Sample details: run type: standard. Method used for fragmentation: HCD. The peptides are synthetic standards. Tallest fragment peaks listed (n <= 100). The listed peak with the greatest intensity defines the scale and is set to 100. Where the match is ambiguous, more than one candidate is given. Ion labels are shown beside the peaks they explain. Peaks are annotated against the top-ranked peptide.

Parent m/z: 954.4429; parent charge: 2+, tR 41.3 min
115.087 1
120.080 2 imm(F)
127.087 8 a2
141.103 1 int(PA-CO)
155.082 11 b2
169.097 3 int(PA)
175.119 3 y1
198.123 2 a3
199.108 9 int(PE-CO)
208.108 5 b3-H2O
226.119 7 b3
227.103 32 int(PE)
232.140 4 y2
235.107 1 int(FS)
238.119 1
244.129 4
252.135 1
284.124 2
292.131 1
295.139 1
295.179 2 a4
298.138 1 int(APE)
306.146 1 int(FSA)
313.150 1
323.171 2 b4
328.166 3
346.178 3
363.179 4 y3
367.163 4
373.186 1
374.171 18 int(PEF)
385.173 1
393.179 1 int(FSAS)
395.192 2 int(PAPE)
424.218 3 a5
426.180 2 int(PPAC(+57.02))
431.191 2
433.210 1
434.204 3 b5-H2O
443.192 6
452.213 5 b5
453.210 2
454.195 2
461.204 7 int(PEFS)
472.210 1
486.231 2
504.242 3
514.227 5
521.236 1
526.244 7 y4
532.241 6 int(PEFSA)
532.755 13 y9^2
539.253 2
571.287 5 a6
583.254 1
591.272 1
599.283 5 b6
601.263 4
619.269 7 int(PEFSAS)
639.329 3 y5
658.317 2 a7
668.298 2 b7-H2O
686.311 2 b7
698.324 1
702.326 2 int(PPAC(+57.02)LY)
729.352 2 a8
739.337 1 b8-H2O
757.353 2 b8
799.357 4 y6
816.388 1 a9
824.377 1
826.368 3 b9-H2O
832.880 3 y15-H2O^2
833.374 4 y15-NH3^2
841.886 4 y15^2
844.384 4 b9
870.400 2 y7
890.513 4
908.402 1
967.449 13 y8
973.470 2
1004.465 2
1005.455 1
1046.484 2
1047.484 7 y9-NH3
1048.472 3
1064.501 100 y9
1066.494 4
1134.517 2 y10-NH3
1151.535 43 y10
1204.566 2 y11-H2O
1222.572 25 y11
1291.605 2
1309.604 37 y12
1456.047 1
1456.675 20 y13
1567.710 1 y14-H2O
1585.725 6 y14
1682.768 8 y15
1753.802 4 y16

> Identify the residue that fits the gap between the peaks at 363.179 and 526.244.
The gap comes to 163.065. The residue that fits is tyrosine (Y), residue mass 163.063.

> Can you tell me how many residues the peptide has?
Residues: 18.

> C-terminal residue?
Arginine (R)

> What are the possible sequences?
GPAPEFSASPPAC(+57.02)LYMGR
Estimated probability: 99%
Competing matches: none in contention